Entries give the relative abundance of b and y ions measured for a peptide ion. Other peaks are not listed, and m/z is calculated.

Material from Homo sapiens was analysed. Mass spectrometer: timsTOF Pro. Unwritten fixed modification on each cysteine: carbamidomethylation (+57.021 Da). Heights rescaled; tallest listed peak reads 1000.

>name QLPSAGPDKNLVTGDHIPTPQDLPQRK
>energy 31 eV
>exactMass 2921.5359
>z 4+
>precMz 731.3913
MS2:
321.208/785 [y5^2]
491.277/538 [y8^2]
497.272/97 [b5]
528.325/355 [y4]
541.801/753 [y9^2]
554.293/226 [b6]
561.301/1000 [b11^2]
590.328/613 [y10^2]
641.409/97 [y5]
715.399/495 [y12^2]
851.947/290 [y15^2]
872.455/419 [b17^2]
894.468/709 [b9]
1082.595/215 [y9]
1179.648/452 [y10]

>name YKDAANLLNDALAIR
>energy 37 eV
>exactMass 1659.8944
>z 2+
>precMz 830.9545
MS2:
292.166/714 [b2]
359.240/494 [y3]
407.193/626 [b3]
472.324/1000 [y4]
478.230/527 [b4]
543.361/615 [y5]
549.267/923 [b5]
658.388/242 [y6]
663.310/670 [b6]
772.431/934 [y7]
776.394/99 [b7]
885.515/747 [y8]
889.478/143 [b8]
998.599/286 [y9]
1003.521/121 [b9]
1112.642/539 [y10]
1118.548/99 [b10]
1183.679/220 [y11]
1302.669/846 [b12]
1369.743/99 [y13]
1373.706/308 [b13]
1486.790/396 [b14]

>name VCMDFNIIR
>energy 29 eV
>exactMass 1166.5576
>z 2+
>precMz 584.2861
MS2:
260.106/314 [b2]
515.330/371 [y4]
653.242/176 [b5]
662.398/648 [y5]
777.425/214 [y6]
908.466/1000 [y7]
1068.496/283 [y8]

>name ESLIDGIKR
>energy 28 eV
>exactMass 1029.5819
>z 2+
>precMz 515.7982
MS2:
217.082/569 [b2]
330.166/444 [b3]
473.319/806 [y4]
588.346/799 [y5]
615.298/264 [b6]
701.430/1000 [y6]
814.515/382 [y7]

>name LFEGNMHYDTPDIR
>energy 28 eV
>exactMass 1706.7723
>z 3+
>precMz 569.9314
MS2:
288.203/1000 [y2]
390.202/273 [b3]
508.743/667 [y8^2]
601.330/606 [y5]
631.285/651 [y10^2]
659.796/955 [y11^2]
716.357/151 [y6]
724.317/364 [y12^2]
797.851/576 [y13^2]
879.421/151 [y7]
1016.480/167 [y8]

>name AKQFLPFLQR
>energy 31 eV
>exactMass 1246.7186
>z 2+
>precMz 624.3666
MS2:
328.198/941 [b3]
588.350/1000 [b5]
660.383/784 [y5]
773.467/216 [y6]
832.472/177 [b7]
920.535/471 [y7]
1048.594/882 [y8]
1073.614/373 [b9]

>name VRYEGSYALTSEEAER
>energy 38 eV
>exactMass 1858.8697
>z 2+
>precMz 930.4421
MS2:
504.241/367 [y4]
926.437/1000 [b8]
1140.568/816 [b10]
1312.602/388 [y12]
1485.686/735 [b13]

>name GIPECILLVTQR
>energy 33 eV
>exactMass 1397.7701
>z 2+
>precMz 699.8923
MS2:
303.178/1000 [y2]
503.294/950 [y4]
557.239/767 [b5]
616.378/783 [y5]
842.546/617 [y7]
1002.576/500 [y8]
1131.619/433 [y9]
1228.672/167 [y10]

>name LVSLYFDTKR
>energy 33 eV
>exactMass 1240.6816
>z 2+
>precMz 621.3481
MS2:
300.192/575 [b3]
404.262/702 [y3]
413.276/223 [b4]
519.289/202 [y4]
666.357/394 [y5]
829.420/532 [y6]
942.504/670 [y7]
1029.536/1000 [y8]
1067.577/372 [b9]
1128.605/106 [y9]

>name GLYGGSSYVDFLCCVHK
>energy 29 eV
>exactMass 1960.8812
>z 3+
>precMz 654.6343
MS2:
334.176/575 [b3]
482.231/1000 [y7^2]
543.271/862 [y4]
589.278/725 [y9^2]
670.810/325 [y10^2]
703.301/712 [y5]
714.326/538 [y11^2]
786.353/312 [y13^2]
814.863/562 [y14^2]
816.385/750 [y6]
896.395/650 [y15^2]
963.454/575 [y7]
1078.481/500 [y8]
1177.549/513 [y9]

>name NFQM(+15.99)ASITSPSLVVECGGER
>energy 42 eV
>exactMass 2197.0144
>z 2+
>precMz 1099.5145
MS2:
262.119/1000 [b2]
390.177/111 [b3]
418.204/378 [y4]
537.213/633 [b4]
578.235/489 [y5]
608.250/755 [b5]
695.282/333 [b6]
707.278/478 [y6]
806.346/267 [y7]
808.366/355 [b7]
905.415/411 [y8]
996.445/233 [b9]
1180.530/244 [b11]
1202.583/511 [y11]
1289.615/367 [y12]
1390.663/300 [y13]
1392.683/100 [b13]
1491.751/444 [b14]
1503.747/433 [y14]
1661.816/100 [y16]

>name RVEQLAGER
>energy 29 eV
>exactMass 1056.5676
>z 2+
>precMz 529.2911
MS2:
361.183/1000 [y3]
385.219/500 [b3]
432.220/864 [y4]
697.399/576 [b6]
802.405/364 [y7]
901.474/818 [y8]

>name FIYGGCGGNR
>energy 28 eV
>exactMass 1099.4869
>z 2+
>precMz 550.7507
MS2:
261.160/311 [b2]
346.183/176 [y3]
403.205/250 [y4]
538.266/344 [b5]
620.257/635 [y6]
677.278/1000 [y7]
840.342/351 [y8]
926.383/216 [b9]
953.426/176 [y9]

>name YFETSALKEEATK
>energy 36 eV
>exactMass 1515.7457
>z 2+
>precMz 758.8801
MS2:
311.139/672 [b2]
818.462/1000 [y7]
889.499/552 [y8]
976.531/179 [y9]
1077.579/179 [y10]